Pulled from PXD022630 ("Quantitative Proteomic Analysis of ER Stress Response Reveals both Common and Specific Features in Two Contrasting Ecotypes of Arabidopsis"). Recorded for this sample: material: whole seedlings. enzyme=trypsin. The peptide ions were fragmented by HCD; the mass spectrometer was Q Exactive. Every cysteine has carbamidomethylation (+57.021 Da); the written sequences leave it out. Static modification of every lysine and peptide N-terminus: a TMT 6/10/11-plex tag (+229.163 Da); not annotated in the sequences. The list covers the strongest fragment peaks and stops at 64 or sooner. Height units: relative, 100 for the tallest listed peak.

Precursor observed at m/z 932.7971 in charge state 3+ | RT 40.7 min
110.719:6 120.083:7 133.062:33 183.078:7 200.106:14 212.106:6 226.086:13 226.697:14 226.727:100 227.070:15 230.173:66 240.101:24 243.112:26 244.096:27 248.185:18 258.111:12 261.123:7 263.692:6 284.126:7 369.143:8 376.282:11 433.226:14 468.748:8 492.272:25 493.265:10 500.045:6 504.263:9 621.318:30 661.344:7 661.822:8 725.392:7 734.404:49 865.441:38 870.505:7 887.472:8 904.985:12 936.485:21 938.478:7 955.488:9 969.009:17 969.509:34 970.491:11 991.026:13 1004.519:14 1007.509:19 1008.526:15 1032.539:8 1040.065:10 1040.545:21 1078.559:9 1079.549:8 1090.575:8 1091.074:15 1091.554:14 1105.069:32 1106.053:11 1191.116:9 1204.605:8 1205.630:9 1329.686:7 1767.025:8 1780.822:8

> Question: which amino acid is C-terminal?
It is asparagine (N).

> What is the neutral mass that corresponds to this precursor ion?
2795.369 Da; that is (m/z − 1.00728) times 3.

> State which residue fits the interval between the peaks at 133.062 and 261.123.
With a residue mass of 128.059, glutamine (Q) matches the gap of 128.061.

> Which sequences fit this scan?
FDELMAAANEEKEAAEAQEQN
Reliability: 0.99

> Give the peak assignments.
133.062 is y1 | 261.123 is y2 | 492.272 is b2 | 621.318 is b3 | 734.404 is b4 | 865.441 is b5 | 936.485 is b6 | 1007.509 is b7 | 1078.559 is b8 | 969.009 is b13++ | 1004.519 is b14++ | 243.112 is y2-H2O | 244.096 is y2-NH3 | 1329.686 is y10-NH3 | 1079.549 is y18-H2O++ | 120.083 is imm(F) | 230.173 is intact tag | 969.509 is b13++ M+1 | 1008.526 is b7 M+1

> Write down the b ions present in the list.
b2, b3, b4, b5, b6, b7, b8, b13 and b14.

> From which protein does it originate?
Alba DNA/RNA-binding protein (IRP5, Q9LP53), residues 110 to 130.

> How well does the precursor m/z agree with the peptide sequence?
The mass error is +13.2 ppm, as the calculated m/z is 932.7848.

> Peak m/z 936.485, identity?
m/z 936.485 corresponds to b6, i.e. the first 6 residues (FDELMA), charge 1+.